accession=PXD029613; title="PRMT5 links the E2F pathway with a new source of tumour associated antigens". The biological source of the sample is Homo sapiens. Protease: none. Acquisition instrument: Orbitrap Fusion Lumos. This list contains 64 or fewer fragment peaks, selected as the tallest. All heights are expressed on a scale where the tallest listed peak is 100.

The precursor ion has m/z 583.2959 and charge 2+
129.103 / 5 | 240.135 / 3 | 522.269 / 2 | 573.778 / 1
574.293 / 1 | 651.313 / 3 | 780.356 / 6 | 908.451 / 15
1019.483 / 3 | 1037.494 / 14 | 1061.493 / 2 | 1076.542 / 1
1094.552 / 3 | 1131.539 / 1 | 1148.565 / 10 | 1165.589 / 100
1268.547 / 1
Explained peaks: 522.269 y4, 651.313 y5, 780.356 y6, 908.451 y7, 1037.494 y8, 1076.542 b8, 1019.483 y8-H2O, 240.135 b2-H2O, 574.293 p-H2O^2+, 1165.589 p
Candidate: KEKEEFREA (99%)
Theoretical neutral mass: 1164.5775 Da
Explained intensity: 87%
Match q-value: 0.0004
Species: Homo sapiens
Measured neutral mass: 1164.577 Da
Order not fixed by the main ion series: F6-E8